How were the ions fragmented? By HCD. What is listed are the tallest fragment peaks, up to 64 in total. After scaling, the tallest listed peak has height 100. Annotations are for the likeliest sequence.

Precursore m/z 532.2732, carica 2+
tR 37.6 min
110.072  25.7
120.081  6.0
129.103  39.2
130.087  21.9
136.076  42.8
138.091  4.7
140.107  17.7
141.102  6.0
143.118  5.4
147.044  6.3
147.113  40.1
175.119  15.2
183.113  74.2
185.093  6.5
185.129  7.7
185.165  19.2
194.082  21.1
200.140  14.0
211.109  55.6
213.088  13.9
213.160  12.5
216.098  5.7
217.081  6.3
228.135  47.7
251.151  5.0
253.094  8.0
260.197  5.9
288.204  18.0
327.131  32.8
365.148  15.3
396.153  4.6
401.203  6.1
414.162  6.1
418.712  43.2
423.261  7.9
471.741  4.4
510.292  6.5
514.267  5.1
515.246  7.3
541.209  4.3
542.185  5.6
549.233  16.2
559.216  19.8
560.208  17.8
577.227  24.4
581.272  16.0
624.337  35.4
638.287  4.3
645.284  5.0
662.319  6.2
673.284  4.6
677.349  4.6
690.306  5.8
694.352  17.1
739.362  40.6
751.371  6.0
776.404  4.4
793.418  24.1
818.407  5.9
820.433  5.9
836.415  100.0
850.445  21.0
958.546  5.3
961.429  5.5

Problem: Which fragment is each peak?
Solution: 129.103 y1-H2O | 130.087 y1-NH3 | 136.076 immonium Y | 147.113 y1 | 185.093 int(PD-CO) | 200.140 a2 | 211.109 b2-NH3 | 213.088 int(PD) | 228.135 b2 | 260.197 y2 | 327.131 int(NPD) | 365.148 int(NSY) | 414.162 int(PDNS) | 418.712 y7^2+ | 423.261 y3 | 510.292 y4 | 577.227 int(PDNSY) | 624.337 y5 | 739.362 y6 | 818.407 y7-H2O | 836.415 y7

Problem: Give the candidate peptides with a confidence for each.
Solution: LNPDNSYIK (confident)

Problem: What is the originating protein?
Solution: Interferon-induced protein with tetratricopeptide repeats 5 (IFIT5, Q13325), residues 210 to 218.

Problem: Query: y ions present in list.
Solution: y1, y2, y3, y4, y5, y6 and y7.